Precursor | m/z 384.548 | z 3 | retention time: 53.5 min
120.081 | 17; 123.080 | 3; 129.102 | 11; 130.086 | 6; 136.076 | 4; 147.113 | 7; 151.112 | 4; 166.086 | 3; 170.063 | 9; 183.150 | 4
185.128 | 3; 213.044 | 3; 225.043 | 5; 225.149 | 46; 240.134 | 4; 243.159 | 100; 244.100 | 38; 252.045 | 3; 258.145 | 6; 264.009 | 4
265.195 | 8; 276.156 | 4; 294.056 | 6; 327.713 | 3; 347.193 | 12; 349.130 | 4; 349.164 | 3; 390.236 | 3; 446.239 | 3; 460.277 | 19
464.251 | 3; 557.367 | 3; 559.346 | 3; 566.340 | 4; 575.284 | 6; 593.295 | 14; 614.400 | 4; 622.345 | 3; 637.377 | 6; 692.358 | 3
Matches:
  KTFSEVLAEK, probability 0.99
PTMs: none
Chemical formula: C52H86N12O17
Monoisotopic mass: 1150.6234 Da
Intensity explained: 29%
Bond coverage: 6 of 9
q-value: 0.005
Species: Homo sapiens
Measured neutral mass: 1150.622 Da
Peaks accounted for:
120.081: immonium F
129.102: y1-H2O
130.086: y1-NH3
147.113: y1
258.145: y2-H2O
276.156: y2
347.193: y3
446.239: b4-H2O
460.277: y4
464.251: b4
559.346: y5
575.284: b5-H2O
593.295: b5
692.358: b6

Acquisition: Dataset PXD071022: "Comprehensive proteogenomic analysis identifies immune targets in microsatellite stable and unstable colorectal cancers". This sample is of Homo sapiens origin. Sample conditions: material: primary tumor tissue (colon); clinical group: gastrointestinal stromal tumor; extract: HLA class I peptides (W6/32 immunoprecipitation). Note that the peptides were measured with no protease digestion. Note that the instrument was Orbitrap Ascend.